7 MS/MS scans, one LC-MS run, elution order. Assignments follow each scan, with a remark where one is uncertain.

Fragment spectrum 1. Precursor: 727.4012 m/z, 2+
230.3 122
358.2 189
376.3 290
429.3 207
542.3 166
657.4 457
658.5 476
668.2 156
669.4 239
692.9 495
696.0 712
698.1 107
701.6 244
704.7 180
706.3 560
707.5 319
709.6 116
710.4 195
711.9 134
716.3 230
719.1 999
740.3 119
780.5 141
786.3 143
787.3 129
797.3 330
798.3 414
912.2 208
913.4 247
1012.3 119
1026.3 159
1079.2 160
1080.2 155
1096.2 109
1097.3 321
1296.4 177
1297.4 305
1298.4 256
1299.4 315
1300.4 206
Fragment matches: 376.3 = y1+ | 797.3 = y4+ | 358.2 = b1+ | 429.3 = b2+ | 542.3 = b3+ | 657.4 = b4+ | 786.3 = b5+ | 780.5 = y4-NH3+
Ranking:
1. (tmt)-QAIN(deam)EYEK(tmt) (99%)
Theoretical neutral mass: 1452.7866 Da | Intensity explained: 18% | Backbone bonds with an ion: 6 of 7 | Source protein: Microtubule-associated protein 9 (MAP9, Q49MG5)

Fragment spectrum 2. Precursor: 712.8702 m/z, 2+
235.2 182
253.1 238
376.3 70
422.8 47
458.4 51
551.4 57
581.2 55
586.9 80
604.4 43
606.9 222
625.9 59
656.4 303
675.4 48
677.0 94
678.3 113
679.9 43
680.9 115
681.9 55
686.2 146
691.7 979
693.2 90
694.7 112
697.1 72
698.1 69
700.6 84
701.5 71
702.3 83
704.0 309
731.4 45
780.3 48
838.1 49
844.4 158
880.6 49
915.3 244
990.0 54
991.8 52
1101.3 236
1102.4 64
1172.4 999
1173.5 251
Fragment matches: 253.1 = y2+ | 581.2 = y5+ | 376.3 = y7++ | 731.4 = b5+ | 844.4 = b6+ | 915.3 = b7+ | 1101.3 = b8+ | 1172.4 = b9+ | 656.4 = b4-H2O+ | 704.0 = p-H2O++ | 1102.4 = b8+ isotope | 1173.5 = b9+ isotope
Ranking:
1. (tmt)-AC(cam)VNGIAWAPH (99%)
Theoretical neutral mass: 1423.7233 Da | Intensity explained: 48% | Backbone bonds with an ion: 6 of 10 | Source protein: DDB1- and CUL4-associated factor 7 (DCAF7, P61962) | Peptide ends: one end was not made by the enzyme

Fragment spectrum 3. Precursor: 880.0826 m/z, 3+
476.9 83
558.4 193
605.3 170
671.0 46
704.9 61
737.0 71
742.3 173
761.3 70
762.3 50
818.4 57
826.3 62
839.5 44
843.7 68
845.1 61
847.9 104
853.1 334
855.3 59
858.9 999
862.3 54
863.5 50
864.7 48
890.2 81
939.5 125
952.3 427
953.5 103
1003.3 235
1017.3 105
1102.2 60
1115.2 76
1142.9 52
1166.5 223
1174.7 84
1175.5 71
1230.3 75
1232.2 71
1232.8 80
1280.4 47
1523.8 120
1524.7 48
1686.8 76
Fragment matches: 605.3 = y5+ | 742.3 = y6+ | 855.3 = y7+ | 952.3 = y8+ | 476.9 = y8++ | 558.4 = y9++ | 737.0 = y12++ | 818.4 = y13++ | 939.5 = y15++ | 761.3 = b5+ | 890.2 = b6+ | 1003.3 = b7+ | 1166.5 = b8+ | 1280.4 = b9+ | 704.9 = b10++ | 1523.8 = b11+ | 1686.8 = b12+ | 843.7 = b12++ | 1017.3 = b15++ | 1174.7 = b18++ | 1232.8 = b19++ | 862.3 = a6+ | 1524.7 = b11+ isotope
Ranking:
1. (tmt)-PTM(ox)ADELYNQDYPIHSVEDR (85%)
2. (tmt)-P(ox)TMADELYNQDYPIHSVEDR (15%)
The fragments leave the site open.
Theoretical neutral mass: 2637.2220 Da | Intensity explained: 54% | Backbone bonds with an ion: 13 of 19 | Source protein: Glycine amidinotransferase, mitochondrial (GATM, P50440)

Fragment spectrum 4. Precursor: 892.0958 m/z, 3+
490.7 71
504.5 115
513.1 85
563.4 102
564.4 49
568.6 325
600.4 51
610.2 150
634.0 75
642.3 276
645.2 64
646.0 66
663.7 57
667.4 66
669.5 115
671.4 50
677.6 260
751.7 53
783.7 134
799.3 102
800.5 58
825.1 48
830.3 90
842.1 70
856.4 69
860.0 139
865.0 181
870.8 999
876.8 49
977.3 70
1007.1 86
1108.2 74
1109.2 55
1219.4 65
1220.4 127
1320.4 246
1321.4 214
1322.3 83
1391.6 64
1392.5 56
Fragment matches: 667.4 = y3+ | 830.3 = y4+ | 977.3 = y5+ | 1108.2 = y6+ | 1320.4 = y8+ | 1391.6 = y9+ | 600.4 = b4+ | 671.4 = b5+ | 799.3 = b6+ | 504.5 = b8++ | 568.6 = b9++ | 642.3 = b10++ | 677.6 = b11++ | 783.7 = b13++ | 1109.2 = y6+ isotope | 1321.4 = y8+ isotope | 1392.5 = y9+ isotope
Ranking:
1. (tmt)-AVEAAQAHQM(ox)APDMFYC(cam)MK(tmt) isolated at M+1 (90%)
Theoretical neutral mass: 2672.2625 Da | Intensity explained: 44% | Backbone bonds with an ion: 11 of 18 | Source protein: Alanine aminotransferase 2 (GPT2, Q8TD30)

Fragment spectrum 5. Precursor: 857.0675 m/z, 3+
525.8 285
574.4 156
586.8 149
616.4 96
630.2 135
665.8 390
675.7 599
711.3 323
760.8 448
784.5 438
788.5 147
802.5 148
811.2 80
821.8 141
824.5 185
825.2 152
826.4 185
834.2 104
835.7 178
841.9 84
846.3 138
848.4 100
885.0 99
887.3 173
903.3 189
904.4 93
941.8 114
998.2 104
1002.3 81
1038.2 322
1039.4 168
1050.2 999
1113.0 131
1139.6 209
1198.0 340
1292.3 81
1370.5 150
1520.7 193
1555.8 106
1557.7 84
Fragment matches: 574.4 = y5+ | 802.5 = y7+ | 711.3 = b11++ | 784.5 = b12++ | 834.2 = b13++ | 941.8 = b15++ | 1198.0 = b20++ | 1139.6 = b19-H2O++ | 1113.0 = y20++ or b18++
Ranking:
1. (tmt)-DNGDVCQDCIQM(ox)VTDIQTAVR (90%)
Theoretical neutral mass: 2568.1821 Da | Intensity explained: 24% | Backbone bonds with an ion: 7 of 20 | Source protein: Prosaposin (PSAP, P07602)

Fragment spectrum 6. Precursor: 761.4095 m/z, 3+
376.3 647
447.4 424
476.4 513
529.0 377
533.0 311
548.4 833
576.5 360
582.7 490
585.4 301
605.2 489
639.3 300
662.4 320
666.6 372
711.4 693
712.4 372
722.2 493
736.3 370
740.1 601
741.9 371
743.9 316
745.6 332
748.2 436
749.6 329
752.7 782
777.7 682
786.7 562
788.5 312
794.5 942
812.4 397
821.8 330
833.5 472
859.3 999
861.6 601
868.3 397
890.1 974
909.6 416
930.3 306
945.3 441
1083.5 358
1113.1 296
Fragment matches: 376.3 = y1+ | 447.4 = y2+ | 548.4 = y3+ | 711.4 = y4+ | 812.4 = y5+ | 821.8 = y13++ | 585.4 = b9++ | 662.4 = b11++ | 736.3 = b12++ | 786.7 = b13++ | 868.3 = b6+ or b14++ | 712.4 = y4+ isotope
Ranking:
1. (tmt)-GTHDLDTLSGPFTYTAK(tmt) (99%)
Theoretical neutral mass: 2281.1996 Da | Intensity explained: 29% | Backbone bonds with an ion: 8 of 16 | Source protein: Phenylalanine--tRNA ligase beta subunit (FARSB, Q9NSD9) | Peptide ends: one end was not made by the enzyme

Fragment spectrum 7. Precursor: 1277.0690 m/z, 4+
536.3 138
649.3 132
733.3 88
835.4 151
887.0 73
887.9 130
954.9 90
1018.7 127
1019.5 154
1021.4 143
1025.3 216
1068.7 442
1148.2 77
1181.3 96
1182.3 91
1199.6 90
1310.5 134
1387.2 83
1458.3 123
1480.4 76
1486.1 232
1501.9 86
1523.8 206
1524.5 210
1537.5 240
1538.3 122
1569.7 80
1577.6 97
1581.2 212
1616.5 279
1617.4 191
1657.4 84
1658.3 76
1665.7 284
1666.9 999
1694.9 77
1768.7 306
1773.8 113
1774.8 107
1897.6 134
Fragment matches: 536.3 = y2+ | 649.3 = y3+ | 835.4 = y4+ | 1021.4 = y6+ | 1310.5 = y8+ | 1569.7 = y10+ | 1773.8 = y12+ | 887.9 = y12++ | 1524.5 = y36+++ | 733.3 = b5+ | 954.9 = b14++ | 1068.7 = b16++ | 1387.2 = b21++ | 1501.9 = b23++ | 1537.5 = b24++ | 1616.5 = b26++ | 1665.7 = b27++ | 1897.6 = b31++ | 1774.8 = y12+ isotope
Ranking:
1. (tmt)-DTSEAPSSSDEK(tmt)SEQVC(cam)TSC(cam)EDNASAVGFC(cam)VEC(cam)GEWLC(cam)K(tmt) isolated at M+2 (55%)
2. (tmt)-DTSEAPSSSDEK(tmt)SEQVC(cam)TSC(cam)EDN(deam)ASAVGFC(cam)VEC(cam)GEWLC(cam)K(tmt) isolated at M+1 (20%)
3. (tmt)-DTSEAPSSSDEK(tmt)SEQ(deam)VC(cam)TSC(cam)EDNASAVGFC(cam)VEC(cam)GEWLC(cam)K(tmt) isolated at M+1 (10%)
The 1 Da shift has two readings: isotope or deamidation.
Source protein: E3 ubiquitin-protein ligase TRIM33 (TRIM33, Q9UPN9)

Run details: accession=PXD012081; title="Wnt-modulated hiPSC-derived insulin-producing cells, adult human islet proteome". The biological source of the sample is Homo sapiens. Sample conditions: run type: fraction series; material: hiPSC-derived pancreatic endocrine cells and adult pancreatic islets (mixed in TMT pool); extract: basic pH reversed-phase peptide fraction. Proteolysis: trypsin. The peptide ions were fragmented by CID; the mass spectrometer was Orbitrap Fusion. Low-resolution MS/MS; allow 0.5 m/z on fragment masses.